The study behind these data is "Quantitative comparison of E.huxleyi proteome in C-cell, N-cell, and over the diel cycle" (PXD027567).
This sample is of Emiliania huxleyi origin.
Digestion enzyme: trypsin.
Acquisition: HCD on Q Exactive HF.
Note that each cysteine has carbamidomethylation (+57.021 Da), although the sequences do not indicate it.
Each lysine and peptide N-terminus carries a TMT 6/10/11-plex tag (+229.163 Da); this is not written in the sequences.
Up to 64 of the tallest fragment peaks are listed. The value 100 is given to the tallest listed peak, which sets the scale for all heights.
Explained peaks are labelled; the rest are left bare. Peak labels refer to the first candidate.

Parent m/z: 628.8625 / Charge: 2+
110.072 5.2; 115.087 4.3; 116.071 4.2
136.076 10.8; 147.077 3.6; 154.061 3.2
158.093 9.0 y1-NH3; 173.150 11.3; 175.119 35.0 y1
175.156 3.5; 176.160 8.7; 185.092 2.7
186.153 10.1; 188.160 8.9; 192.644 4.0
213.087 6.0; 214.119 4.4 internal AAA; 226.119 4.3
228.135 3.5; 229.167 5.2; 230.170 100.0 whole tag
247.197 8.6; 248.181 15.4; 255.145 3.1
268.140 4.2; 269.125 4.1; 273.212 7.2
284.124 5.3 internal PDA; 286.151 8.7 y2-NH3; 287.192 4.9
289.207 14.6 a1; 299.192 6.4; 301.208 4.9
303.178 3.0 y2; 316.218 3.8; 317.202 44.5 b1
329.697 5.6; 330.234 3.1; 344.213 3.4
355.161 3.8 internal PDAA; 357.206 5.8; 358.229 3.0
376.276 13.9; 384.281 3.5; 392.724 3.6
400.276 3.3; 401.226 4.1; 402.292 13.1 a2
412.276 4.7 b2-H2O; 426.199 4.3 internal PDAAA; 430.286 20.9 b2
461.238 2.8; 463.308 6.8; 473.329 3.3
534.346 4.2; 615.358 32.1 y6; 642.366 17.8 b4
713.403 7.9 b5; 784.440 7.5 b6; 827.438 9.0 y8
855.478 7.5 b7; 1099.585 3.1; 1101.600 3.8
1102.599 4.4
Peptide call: SLPDAAAVQR
Confidence: confident
Theoretical neutral mass: 1255.7087 Da; Precursor mass error: +1.4 ppm; Backbone bonds with an ion: 8 of 9; Observed mass: 1255.710 Da; Specificity: one end was not made by the enzyme; Residues whose order the peaks leave open: P3-D4